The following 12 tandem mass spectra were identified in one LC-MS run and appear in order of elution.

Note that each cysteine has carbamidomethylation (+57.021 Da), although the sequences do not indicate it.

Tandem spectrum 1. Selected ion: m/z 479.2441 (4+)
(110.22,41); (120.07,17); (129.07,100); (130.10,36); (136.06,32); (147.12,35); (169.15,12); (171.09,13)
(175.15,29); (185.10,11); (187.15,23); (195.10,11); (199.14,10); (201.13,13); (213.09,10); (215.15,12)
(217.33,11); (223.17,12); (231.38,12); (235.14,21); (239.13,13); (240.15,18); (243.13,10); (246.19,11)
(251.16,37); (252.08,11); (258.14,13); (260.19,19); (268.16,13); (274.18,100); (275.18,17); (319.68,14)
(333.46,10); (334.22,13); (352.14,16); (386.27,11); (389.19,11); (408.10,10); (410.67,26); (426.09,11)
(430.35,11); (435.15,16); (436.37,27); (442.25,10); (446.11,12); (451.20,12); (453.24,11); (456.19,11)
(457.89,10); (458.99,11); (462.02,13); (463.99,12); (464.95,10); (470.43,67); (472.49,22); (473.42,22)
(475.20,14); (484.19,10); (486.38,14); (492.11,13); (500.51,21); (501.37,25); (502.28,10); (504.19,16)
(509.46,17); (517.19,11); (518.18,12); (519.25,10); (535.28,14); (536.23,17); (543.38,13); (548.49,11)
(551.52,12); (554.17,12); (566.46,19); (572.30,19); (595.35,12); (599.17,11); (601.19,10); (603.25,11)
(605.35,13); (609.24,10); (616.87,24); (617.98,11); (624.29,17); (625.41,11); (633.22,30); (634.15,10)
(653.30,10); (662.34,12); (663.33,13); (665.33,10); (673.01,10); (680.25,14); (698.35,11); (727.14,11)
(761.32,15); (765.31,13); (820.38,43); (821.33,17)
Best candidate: LHTTTQTLEQKEDDVR
Match confidence: 0.99
Modifications: none
Formula: C79H132N24O31
Neutral mass: 1912.947 Da
Explained peaks:
* 110.22 = immonium H
* 175.15 = y1
* 223.17 = a2
* 251.16 = b2
* 274.18 = y2
* 352.14 = b3
* 389.19 = y3
* 453.24 = b4
* 504.19 = y4
* 554.17 = b5
* 566.46 = y9 2+
* 616.87 = y10 2+
* 633.22 = y5
* 634.15 = y5 isotope
* 761.32 = y6

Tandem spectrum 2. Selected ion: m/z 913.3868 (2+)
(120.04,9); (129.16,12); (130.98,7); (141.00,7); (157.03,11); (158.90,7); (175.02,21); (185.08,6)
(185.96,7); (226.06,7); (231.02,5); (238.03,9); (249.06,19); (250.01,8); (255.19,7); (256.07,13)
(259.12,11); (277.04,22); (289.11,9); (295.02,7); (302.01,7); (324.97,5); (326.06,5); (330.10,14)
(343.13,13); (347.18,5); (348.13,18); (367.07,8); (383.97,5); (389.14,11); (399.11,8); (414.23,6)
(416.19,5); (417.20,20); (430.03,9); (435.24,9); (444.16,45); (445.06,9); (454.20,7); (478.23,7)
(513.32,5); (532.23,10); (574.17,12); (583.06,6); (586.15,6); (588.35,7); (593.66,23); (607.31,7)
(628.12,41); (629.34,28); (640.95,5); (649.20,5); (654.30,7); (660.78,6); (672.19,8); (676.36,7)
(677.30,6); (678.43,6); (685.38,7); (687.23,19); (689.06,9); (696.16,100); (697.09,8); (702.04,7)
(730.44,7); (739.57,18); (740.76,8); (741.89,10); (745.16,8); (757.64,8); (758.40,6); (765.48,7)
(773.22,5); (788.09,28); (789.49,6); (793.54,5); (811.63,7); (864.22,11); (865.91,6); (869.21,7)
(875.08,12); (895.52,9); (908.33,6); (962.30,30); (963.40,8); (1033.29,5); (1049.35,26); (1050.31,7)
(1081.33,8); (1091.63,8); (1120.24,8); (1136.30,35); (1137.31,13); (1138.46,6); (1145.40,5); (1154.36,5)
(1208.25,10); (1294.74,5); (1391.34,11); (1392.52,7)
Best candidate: EFASPSASSSSCPSPGDR
Match confidence: 0.99
Modifications: only the fixed ones
Formula: C73H112N22O31S
Neutral mass: 1824.759 Da
Explained peaks:
* 120.04 = immonium F
* 157.03 = y1-H2O
* 175.02 = y1
* 249.06 = a2
* 259.12 = b2-H2O
* 277.04 = b2
* 330.10 = b3-H2O or y3-NH3
* 347.18 = y3
* 348.13 = b3
* 417.20 = b4-H2O
* 435.24 = b4
* 444.16 = y4
* 445.06 = y4 isotope
* 532.23 = b5
* 628.12 = y6
* 672.19 = b7-H2O
* 696.16 = y14 2+
* 788.09 = y7
* 864.22 = b9
* 875.08 = y8
* 962.30 = y9
* 963.40 = y9 isotope
* 1049.35 = y10
* 1050.31 = y10 isotope
* 1136.30 = y11
* 1137.31 = y11 isotope
* 1391.34 = y14
* 1392.52 = y14 isotope

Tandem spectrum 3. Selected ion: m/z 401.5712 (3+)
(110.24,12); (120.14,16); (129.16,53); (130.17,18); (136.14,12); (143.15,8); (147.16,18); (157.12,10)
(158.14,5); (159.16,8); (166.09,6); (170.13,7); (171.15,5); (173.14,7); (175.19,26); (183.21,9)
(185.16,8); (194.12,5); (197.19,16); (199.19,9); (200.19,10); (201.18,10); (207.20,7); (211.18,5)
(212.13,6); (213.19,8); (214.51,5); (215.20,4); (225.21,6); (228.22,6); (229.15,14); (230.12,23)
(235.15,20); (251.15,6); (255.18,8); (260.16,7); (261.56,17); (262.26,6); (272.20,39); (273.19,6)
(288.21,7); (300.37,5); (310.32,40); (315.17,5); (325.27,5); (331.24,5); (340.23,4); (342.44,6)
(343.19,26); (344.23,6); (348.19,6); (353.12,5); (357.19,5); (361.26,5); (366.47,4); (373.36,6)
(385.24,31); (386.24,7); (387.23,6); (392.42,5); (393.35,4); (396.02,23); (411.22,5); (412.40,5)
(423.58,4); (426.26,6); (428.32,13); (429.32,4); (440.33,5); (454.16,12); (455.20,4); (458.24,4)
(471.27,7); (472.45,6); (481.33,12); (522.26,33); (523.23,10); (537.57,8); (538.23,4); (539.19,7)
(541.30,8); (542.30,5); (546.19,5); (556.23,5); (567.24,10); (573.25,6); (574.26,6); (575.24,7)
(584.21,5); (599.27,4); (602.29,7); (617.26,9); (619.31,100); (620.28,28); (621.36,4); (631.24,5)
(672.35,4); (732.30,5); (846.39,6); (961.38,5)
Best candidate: KLDNLPHLPR
Match confidence: 0.99
Modifications: none
Formula: C54H91N17O14
Neutral mass: 1201.692 Da
Explained peaks:
* 157.12 = y1-H2O
* 175.19 = y1
* 255.18 = y2-NH3
* 261.56 = y4 2+
* 272.20 = y2
* 310.32 = y5 2+
* 357.19 = b3
* 385.24 = y3
* 386.24 = y3 isotope
* 454.16 = b4-NH3
* 455.20 = b4-NH3 isotope
* 471.27 = b4
* 481.33 = y8 2+
* 522.26 = y4
* 523.23 = y4 isotope
* 619.31 = y5
* 620.28 = y5 isotope
* 846.39 = y7

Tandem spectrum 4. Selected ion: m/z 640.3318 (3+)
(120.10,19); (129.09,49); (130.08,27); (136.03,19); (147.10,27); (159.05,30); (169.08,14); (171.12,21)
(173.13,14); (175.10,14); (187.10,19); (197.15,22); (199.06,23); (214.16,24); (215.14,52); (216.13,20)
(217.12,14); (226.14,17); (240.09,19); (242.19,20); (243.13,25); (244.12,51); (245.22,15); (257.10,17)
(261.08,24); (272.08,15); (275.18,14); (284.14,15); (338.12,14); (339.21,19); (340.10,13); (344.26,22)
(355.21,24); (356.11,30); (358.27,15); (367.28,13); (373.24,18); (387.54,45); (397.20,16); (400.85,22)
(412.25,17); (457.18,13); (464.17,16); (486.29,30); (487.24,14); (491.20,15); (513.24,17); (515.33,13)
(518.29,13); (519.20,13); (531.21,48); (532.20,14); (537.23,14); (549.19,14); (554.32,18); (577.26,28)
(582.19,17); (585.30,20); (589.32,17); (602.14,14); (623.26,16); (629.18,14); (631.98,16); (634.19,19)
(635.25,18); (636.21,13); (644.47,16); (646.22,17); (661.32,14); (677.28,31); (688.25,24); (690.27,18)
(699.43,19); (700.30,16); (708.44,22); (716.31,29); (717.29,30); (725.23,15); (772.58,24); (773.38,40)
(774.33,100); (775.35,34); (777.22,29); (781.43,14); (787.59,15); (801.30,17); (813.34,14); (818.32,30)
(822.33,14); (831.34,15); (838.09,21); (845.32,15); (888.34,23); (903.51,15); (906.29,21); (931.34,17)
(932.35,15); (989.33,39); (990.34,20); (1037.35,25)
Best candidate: IKDNSVSSVGSEMVIEPK
Match confidence: 0.99
Modifications: none
Formula: C81H139N21O30S
Neutral mass: 1917.974 Da
Explained peaks:
* 129.09 = y1-H2O
* 147.10 = y1
* 214.16 = a2
* 226.14 = y2-H2O
* 242.19 = b2
* 244.12 = y2
* 339.21 = b3-H2O
* 355.21 = y3-H2O
* 356.11 = y3-NH3
* 373.24 = y3
* 486.29 = y4
* 585.30 = y5
* 631.98 = y12 2+
* 716.31 = y6 or a7
* 717.29 = b14 2+
* 774.33 = b15 2+
* 813.34 = b8-H2O
* 831.34 = b8
* 845.32 = y7
* 903.51 = y17 2+
* 989.33 = y9
* 990.34 = y9 isotope

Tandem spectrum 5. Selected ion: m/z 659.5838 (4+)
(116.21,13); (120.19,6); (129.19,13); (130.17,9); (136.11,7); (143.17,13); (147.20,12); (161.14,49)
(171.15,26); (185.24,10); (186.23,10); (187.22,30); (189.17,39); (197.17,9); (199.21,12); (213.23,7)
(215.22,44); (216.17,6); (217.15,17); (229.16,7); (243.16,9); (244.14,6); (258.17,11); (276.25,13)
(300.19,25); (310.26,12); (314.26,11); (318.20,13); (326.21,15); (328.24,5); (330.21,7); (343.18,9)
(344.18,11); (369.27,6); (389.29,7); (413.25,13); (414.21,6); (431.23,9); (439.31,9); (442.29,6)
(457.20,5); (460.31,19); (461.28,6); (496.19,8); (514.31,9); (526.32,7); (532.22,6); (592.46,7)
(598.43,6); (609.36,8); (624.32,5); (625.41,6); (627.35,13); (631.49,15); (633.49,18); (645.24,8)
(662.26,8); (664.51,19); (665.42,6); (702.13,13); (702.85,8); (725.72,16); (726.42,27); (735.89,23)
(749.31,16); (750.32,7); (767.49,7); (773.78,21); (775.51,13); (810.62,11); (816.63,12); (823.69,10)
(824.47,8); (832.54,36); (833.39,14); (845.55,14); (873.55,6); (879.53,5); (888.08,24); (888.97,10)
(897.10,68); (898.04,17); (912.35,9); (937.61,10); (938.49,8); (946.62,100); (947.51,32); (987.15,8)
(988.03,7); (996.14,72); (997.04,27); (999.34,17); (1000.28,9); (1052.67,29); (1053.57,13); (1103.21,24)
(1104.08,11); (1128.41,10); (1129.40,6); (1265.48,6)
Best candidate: TSELTLVVENVGKHESYSSDALEK
Match confidence: 0.99
Modifications: none
Formula: C113H183N29O43
Neutral mass: 2634.306 Da
Explained peaks:
* 129.19 = y1-H2O
* 136.11 = immonium Y
* 147.20 = y1
* 161.14 = a2
* 171.15 = b2-H2O
* 189.17 = b2
* 258.17 = y2-H2O
* 276.25 = y2
* 300.19 = b3-H2O
* 318.20 = b3
* 389.29 = y3
* 431.23 = b4
* 442.29 = y4-H2O
* 460.31 = y4
* 461.28 = y4 isotope
* 514.31 = b5-H2O
* 532.22 = b5
* 598.43 = y16 3+
* 627.35 = b6-H2O
* 631.49 = y17 3+
* 633.49 = y11 2+
* 662.26 = y6
* 664.51 = y18 3+
* 702.13 = y19 3+
* 725.72 = y13 2+
* 735.89 = y20 3+
* 749.31 = y7
* 750.32 = y7 isotope
* 775.51 = y14 2+
* 816.63 = y22 3+
* 832.54 = y15 2+
* 845.55 = y23 3+
* 897.10 = y16 2+
* 912.35 = y8
* 946.62 = y17 2+
* 996.14 = y18 2+
* 999.34 = y9
* 1000.28 = y9 isotope
* 1052.67 = y19 2+
* 1103.21 = y20 2+
* 1128.41 = y10
* 1129.40 = y10 isotope
* 1265.48 = y11

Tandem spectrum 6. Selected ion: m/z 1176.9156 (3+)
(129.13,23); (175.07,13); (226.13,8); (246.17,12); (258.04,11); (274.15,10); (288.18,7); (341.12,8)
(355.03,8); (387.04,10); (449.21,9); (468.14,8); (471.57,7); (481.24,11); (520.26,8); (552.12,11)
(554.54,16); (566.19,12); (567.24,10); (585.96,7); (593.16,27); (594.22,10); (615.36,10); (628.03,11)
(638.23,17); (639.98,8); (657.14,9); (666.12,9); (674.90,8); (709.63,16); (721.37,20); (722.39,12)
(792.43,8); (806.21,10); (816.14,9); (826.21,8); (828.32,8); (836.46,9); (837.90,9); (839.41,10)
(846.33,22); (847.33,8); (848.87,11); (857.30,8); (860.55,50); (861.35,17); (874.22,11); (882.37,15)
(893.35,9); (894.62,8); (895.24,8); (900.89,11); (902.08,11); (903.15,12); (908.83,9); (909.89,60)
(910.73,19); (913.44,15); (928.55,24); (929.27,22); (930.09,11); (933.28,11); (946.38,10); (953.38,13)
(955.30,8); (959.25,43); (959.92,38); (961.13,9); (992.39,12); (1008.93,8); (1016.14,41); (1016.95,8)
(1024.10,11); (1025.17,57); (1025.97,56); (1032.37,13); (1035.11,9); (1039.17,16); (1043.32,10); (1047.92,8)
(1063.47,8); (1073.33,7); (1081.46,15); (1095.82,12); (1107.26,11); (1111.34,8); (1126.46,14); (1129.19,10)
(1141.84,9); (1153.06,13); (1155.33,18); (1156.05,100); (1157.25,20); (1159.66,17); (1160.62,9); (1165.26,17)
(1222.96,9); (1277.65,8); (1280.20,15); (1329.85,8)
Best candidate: TERPVNSAAISPIMDHVVLGGGQDAM[Oxidation]EVTTTSTK
Match confidence: 0.90
Modifications: oxidation on M26
Formula: C147H246N42O54S2
Neutral mass: 3527.725 Da
Explained peaks:
* 129.13 = y1-H2O
* 387.04 = b3
* 638.23 = y6
* 721.37 = y14 2+
* 860.55 = b16 2+
* 909.89 = b17 2+
* 959.25 = b18 2+
* 1016.14 = b19 2+ or y30 3+
* 1073.33 = b21 2+
* 1126.46 = b11

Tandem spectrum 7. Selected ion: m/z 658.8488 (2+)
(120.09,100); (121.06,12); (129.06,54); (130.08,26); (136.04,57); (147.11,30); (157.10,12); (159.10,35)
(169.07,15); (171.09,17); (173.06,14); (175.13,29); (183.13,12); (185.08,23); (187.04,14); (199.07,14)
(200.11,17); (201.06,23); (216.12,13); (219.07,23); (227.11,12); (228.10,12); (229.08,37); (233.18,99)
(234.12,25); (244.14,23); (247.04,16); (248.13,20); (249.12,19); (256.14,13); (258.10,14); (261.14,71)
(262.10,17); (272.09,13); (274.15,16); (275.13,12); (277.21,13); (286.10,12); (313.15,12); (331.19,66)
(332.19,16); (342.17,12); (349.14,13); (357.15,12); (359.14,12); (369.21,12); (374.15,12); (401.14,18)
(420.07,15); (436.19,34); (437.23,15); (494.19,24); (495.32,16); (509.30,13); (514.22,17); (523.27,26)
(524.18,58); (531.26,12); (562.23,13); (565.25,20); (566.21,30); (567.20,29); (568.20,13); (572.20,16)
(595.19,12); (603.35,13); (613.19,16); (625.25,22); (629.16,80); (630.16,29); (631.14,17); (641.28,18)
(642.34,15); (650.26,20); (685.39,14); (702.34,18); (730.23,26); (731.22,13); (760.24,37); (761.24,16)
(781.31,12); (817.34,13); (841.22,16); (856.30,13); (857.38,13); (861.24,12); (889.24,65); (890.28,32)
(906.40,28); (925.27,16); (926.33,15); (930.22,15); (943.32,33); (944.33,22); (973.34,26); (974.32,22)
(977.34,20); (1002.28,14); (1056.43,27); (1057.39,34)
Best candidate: IFISNTFYPSK
Match confidence: 0.99
Modifications: none
Formula: C64H93N13O17
Neutral mass: 1315.683 Da
Explained peaks:
* 120.09 = immonium F
* 129.06 = y1-H2O
* 136.04 = immonium Y
* 147.11 = y1
* 216.12 = y2-H2O
* 233.18 = a2
* 234.12 = y2
* 261.14 = b2
* 313.15 = y3-H2O
* 331.19 = y3
* 374.15 = b3
* 494.19 = y4
* 641.28 = y5
* 856.30 = y7
* 943.32 = y8
* 944.33 = y8 isotope
* 1056.43 = y9

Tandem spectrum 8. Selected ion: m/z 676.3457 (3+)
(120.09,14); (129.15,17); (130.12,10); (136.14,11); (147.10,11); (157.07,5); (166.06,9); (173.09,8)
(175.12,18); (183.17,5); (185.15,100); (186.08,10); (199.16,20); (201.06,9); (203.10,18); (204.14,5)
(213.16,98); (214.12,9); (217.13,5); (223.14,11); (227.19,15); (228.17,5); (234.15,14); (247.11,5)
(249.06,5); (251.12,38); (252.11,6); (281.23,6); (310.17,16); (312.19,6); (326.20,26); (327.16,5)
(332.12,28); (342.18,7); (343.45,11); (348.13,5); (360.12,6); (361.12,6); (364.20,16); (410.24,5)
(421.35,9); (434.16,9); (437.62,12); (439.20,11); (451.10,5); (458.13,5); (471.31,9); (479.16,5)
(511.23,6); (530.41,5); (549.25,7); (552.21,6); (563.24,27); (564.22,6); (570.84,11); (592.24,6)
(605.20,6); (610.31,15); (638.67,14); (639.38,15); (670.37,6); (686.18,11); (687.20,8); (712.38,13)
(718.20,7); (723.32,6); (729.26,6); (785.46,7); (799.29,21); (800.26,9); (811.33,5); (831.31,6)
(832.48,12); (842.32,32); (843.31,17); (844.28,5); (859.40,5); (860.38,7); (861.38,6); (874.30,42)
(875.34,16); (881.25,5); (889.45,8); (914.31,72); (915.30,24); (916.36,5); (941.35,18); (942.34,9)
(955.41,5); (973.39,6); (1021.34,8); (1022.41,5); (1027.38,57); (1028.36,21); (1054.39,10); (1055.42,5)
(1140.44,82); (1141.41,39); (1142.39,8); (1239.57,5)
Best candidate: LHIMDYSLLVGVHDCVR
Match confidence: 0.99
Modifications: only the fixed ones
Formula: C89H143N25O25S2
Neutral mass: 2026.015 Da
Explained peaks:
* 136.14 = immonium Y
* 157.07 = y1-H2O
* 175.12 = y1
* 223.14 = a2
* 251.12 = b2
* 364.20 = b3
* 434.16 = y3
* 471.31 = y8 2+
* 549.25 = y4
* 592.24 = b5-H2O
* 610.31 = b5
* 638.67 = y16 3+
* 686.18 = y5
* 785.46 = y6
* 832.48 = y14 2+
* 842.32 = y7
* 843.31 = y7 isotope
* 860.38 = b7
* 941.35 = y8
* 942.34 = y8 isotope
* 955.41 = b8-H2O
* 973.39 = b8
* 1054.39 = y9
* 1055.42 = y9 isotope

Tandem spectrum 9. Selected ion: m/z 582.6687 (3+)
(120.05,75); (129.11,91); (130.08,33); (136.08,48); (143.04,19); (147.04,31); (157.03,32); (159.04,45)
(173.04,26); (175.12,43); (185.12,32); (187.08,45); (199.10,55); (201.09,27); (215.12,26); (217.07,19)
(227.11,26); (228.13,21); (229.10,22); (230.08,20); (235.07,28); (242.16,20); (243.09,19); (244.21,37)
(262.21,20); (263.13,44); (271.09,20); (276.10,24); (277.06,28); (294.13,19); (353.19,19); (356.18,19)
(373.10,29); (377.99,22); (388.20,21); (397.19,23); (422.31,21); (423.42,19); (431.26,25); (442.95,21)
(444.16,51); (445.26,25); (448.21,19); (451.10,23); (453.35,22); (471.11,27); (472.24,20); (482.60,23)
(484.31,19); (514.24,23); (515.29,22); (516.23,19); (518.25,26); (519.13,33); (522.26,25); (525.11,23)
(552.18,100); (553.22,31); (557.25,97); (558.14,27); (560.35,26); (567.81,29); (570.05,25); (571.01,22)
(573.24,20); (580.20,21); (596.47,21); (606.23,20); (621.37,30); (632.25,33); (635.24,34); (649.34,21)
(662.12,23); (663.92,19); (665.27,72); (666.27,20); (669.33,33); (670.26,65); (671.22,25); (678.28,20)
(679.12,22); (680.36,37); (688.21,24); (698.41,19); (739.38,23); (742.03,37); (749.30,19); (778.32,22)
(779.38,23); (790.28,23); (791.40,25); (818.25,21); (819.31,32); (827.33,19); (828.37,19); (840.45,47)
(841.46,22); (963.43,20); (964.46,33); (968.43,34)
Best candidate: KQNIGQLGELITLYR
Match confidence: 0.99
Modifications: none
Formula: C78H132N22O23
Neutral mass: 1744.984 Da
Explained peaks:
* 129.11 = b2 2+
* 136.08 = immonium Y
* 157.03 = y1-H2O
* 175.12 = y1
* 229.10 = a2
* 271.09 = b5 2+
* 451.10 = y3
* 484.31 = b4
* 552.18 = y4
* 553.22 = y4 isotope
* 632.25 = y11 2+
* 665.27 = y5
* 666.27 = y5 isotope
* 669.33 = b6
* 778.32 = y6
* 964.46 = y8
* 968.43 = b9

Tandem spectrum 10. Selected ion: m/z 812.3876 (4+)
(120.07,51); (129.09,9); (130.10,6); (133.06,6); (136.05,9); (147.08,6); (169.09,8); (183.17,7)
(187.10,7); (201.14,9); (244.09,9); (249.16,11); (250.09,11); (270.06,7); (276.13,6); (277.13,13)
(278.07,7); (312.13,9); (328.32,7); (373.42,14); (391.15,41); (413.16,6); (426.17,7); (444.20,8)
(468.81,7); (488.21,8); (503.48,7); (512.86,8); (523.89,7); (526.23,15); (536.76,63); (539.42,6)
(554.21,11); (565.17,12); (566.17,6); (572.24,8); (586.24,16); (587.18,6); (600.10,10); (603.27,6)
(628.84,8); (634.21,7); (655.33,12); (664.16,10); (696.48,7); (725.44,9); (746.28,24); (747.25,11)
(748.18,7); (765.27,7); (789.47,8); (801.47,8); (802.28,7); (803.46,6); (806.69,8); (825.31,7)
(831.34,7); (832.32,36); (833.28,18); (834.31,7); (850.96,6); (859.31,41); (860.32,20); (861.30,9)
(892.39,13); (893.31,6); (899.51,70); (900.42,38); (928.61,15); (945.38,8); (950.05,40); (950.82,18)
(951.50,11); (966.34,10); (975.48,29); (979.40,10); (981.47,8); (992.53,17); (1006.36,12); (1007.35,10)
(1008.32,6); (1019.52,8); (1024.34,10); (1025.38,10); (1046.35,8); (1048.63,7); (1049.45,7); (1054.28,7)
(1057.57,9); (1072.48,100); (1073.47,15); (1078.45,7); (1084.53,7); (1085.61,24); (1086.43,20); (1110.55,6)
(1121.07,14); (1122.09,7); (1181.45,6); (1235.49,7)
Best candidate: KGETGICIFAGDVTPVDIMCHLPAVCEEK
Match confidence: 0.99
Modifications: only the fixed ones
Formula: C139H224N36O45S4
Neutral mass: 3245.521 Da
Explained peaks:
* 120.07 = immonium F
* 129.09 = y1-H2O
* 147.08 = y1
* 169.09 = b2-NH3
* 276.13 = y2
* 539.42 = b10 2+
* 565.17 = y4
* 586.24 = b6
* 587.18 = b6 isotope
* 600.10 = y15 3+
* 664.16 = y5
* 725.44 = b14 2+
* 746.28 = b7
* 747.25 = b7 isotope
* 801.47 = y13 2+
* 832.32 = y7
* 833.28 = y7 isotope
* 850.96 = y14 2+
* 859.31 = b8
* 860.32 = b8 isotope
* 899.51 = y15 2+
* 945.38 = y8
* 950.05 = y16 2+
* 1006.36 = b9
* 1085.61 = y19 2+
* 1121.07 = y20 2+

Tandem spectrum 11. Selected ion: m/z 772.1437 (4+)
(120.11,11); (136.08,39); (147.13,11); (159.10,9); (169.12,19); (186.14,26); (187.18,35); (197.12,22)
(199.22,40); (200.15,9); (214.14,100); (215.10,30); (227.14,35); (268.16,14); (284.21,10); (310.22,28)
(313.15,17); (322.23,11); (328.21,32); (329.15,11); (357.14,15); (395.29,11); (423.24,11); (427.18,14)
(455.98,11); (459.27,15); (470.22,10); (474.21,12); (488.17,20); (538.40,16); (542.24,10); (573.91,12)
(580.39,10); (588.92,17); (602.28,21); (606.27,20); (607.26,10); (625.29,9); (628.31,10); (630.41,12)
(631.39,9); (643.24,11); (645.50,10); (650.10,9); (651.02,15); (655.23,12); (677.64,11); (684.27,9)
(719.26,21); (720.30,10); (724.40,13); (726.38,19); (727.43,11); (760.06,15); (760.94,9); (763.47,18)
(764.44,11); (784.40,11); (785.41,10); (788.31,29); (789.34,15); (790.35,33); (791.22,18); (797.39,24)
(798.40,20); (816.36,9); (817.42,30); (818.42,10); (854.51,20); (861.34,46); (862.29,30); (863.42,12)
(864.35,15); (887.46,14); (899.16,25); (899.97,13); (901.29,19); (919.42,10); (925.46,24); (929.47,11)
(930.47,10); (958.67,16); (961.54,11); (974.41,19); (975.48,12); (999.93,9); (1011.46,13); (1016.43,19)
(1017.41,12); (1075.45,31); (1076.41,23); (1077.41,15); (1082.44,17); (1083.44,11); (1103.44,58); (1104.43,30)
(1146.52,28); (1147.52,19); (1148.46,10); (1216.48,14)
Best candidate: VNVNVLNHDGNLYDASTIATLAALM[Oxidation]HFR
Match confidence: 0.99
Modifications: oxidation on M25
Formula: C135H213N39O42S
Neutral mass: 3084.546 Da
Explained peaks:
* 120.11 = immonium F
* 136.08 = immonium Y
* 214.14 = b2 or b4 2+
* 313.15 = b3
* 322.23 = y2
* 427.18 = b4
* 459.27 = y3
* 538.40 = y9 2+
* 573.91 = y10 2+
* 588.92 = b11 2+
* 606.27 = y4
* 607.26 = y4 isotope
* 630.41 = y11 2+
* 645.50 = b12 2+
* 719.26 = y5
* 720.30 = y5 isotope
* 760.06 = y14 2+
* 784.40 = b14 2+
* 790.35 = y6
* 791.22 = y6 isotope
* 817.42 = y15 2+
* 861.34 = y7
* 862.29 = y7 isotope
* 899.16 = y16 2+
* 974.41 = y8
* 975.48 = y8 isotope
* 1075.45 = y9
* 1076.41 = y9 isotope
* 1146.52 = y10
* 1147.52 = y10 isotope

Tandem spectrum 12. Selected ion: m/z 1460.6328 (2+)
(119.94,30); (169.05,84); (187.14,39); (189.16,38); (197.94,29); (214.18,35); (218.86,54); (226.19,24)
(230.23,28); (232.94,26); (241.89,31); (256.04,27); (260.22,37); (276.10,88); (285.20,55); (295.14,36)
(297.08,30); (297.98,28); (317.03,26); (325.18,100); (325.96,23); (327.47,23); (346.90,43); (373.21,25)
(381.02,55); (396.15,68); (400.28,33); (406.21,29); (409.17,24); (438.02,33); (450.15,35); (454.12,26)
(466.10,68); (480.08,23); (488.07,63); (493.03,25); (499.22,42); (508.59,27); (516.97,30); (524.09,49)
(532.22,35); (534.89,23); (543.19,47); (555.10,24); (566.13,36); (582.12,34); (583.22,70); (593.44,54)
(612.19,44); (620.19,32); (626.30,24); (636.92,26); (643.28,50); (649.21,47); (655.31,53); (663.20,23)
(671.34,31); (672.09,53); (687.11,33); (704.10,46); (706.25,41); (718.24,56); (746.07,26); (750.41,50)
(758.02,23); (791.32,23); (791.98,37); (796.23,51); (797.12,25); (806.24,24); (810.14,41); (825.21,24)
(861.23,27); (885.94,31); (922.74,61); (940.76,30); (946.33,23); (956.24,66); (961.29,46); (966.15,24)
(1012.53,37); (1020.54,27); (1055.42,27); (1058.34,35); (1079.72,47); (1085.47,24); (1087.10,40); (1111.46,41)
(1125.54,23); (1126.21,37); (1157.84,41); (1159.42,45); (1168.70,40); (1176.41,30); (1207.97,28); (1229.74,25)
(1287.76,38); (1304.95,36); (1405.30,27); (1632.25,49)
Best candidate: FQAPVQPGSMDSEAGIFAMCFDQSGSR
Match confidence: 0.90
Modifications: only the fixed ones
Formula: C124H186N34O42S3
Neutral mass: 2919.251 Da
Explained peaks:
* 276.10 = b2
* 406.21 = y4
* 543.19 = b5
* 643.28 = a6
* 649.21 = y6
* 671.34 = b6
* 796.23 = y7
* 797.12 = y7 isotope
* 825.21 = b8
* 956.24 = y8
* 1125.54 = y21 2+
* 1287.76 = y24 2+

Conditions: The study's record names Drosophila melanogaster and Homo sapiens. Recorded for this sample: strain: S2. The proteins were cleaved with trypsin. Instrument | Orbitrap Fusion. Fragment masses are of low resolution, good to about 0.5 m/z.